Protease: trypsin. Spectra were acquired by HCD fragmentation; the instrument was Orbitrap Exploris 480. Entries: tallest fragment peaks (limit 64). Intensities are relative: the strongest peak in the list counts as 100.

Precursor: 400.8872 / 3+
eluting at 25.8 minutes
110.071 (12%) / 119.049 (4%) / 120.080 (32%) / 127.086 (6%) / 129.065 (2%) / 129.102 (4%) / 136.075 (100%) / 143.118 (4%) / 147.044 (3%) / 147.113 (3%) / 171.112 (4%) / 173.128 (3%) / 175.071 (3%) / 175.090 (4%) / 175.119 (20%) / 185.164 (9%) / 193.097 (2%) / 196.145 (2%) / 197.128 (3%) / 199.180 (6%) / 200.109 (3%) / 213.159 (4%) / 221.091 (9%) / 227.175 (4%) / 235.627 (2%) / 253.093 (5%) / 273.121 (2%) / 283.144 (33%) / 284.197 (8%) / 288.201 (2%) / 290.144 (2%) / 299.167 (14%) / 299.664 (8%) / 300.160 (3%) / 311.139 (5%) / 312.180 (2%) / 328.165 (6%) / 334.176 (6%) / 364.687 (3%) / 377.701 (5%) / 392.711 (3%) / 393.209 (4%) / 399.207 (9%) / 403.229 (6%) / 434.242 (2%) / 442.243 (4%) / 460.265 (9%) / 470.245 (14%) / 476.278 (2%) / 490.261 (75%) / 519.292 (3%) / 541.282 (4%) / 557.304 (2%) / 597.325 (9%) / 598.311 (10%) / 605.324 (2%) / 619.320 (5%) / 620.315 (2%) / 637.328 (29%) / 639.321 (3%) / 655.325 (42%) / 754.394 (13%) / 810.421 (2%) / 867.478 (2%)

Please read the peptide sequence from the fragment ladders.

Converting the precursor at m/z 400.8872 (3+) to neutral mass gives 1199.640 Da.

Reading the y ions from the C-terminus, with water plus a proton (19.018) as the start:
y1 175.119: +156.101 = R
y2 312.180: +137.061 = H
y3 399.207: +87.027 = S
y4 470.245: +71.038 = A
y5 541.282: +71.037 = A
y? 655.325: +114.043 = possibly N, or G + G
y? 754.394: +99.069 = V
y? 867.478: +113.084 = L/I
From the final y ion to the whole peptide (MH+): 333.17 = a gap that this step does not resolve

For the b series, read from the N-terminus and start from a proton (1.007):
b2 221.091: +220.084 = a mass that would fit G + Y
b3 334.176: +113.085 = L/I

So far the sequence reads [gap 220.084]LLV[gap 114.043]AASHR, with masses in place of the unread parts. L stands for leucine or isoleucine, which have the same mass.

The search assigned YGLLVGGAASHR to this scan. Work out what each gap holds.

220.084 Da is YG, whose residues add up to 220.085.
114.043 Da is GG, whose residues add up to 114.043.
The peptide's calculated mass is 1199.641 Da.

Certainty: very high, 99%
Peak identities:
| m/z | ion |
|---|---|
| 175.119 | y1 |
| 312.180 | y2 |
| 399.207 | y3 |
| 200.109 | y3(2+) |
| 470.245 | y4 |
| 235.627 | y4(2+) |
| 541.282 | y5 |
| 655.325 | y7 |
| 328.165 | y7(2+) |
| 754.394 | y8 |
| 377.701 | y8(2+) |
| 867.478 | y9 |
| 434.242 | y9(2+) |
| 519.292 | y11(2+) |
| 221.091 | b2 |
| 334.176 | b3 |
| 193.097 | a2 |
| 129.065 | int GA |
| 143.118 | int GL-CO |
| 171.112 | int GL |
| 185.164 | int LV-CO |
| 199.180 | int LL-CO |
| 213.159 | int LV |
| 227.175 | int LL |
| 284.197 | int GLL |
| 110.071 | imm. H |
| 136.075 | imm. Y |